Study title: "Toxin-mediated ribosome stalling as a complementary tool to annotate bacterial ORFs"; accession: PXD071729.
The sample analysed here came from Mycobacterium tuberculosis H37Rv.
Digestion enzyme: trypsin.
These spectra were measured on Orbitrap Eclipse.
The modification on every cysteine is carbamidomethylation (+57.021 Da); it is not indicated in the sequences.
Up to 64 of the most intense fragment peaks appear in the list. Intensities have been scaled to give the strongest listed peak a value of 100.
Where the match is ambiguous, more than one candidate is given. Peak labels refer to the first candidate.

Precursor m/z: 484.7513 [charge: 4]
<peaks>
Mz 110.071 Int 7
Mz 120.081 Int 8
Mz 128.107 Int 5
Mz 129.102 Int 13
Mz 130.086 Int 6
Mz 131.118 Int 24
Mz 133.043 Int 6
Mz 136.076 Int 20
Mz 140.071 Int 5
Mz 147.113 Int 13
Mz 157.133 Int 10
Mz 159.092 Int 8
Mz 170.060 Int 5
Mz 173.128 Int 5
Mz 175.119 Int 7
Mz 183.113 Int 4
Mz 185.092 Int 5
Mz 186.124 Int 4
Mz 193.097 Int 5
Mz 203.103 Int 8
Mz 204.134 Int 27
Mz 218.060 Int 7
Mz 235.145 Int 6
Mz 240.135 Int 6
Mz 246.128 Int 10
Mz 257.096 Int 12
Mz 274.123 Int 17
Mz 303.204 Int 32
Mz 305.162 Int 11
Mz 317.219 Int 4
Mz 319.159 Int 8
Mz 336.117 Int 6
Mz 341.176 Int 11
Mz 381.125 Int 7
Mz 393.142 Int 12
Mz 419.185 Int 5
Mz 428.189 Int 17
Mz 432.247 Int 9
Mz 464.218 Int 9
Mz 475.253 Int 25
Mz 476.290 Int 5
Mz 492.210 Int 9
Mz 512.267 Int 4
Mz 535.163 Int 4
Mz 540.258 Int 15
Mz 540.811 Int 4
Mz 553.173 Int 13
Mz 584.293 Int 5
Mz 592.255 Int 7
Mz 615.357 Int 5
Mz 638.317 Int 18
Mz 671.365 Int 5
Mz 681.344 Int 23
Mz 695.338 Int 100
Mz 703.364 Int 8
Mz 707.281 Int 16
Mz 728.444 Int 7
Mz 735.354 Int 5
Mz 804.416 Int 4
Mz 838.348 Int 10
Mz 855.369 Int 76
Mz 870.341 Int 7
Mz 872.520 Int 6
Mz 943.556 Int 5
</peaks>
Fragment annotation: 110.071 Imm-H; 120.081 Imm-F; 129.102 y1-H2O; 130.086 y1-NH3; 136.076 Imm-Y; 147.113 y1; 173.128 a2; 183.113 b2-H2O; 317.219 y3; 432.247 y4; 540.811 y11++; 872.520 y9; 943.556 y10
Top hit: VTETFDYHAAGAIKN(+0.98)GLK
Chance of being right: 0.90
PTMs: deamidation on N15; Elemental formula: C87H134N22O28; Precursor mass error: +1.2 ppm; Matched intensity: 14%; Protein match: Uncharacterized protein Rv0088 (Rv0088, P9WM73); Protein positions: 176-193; Organism: Mycobacterium tuberculosis; Measured neutral mass: 1934.976 Da; Order not fixed by the main ion series: V1-Y7, A10-K14, G16-L17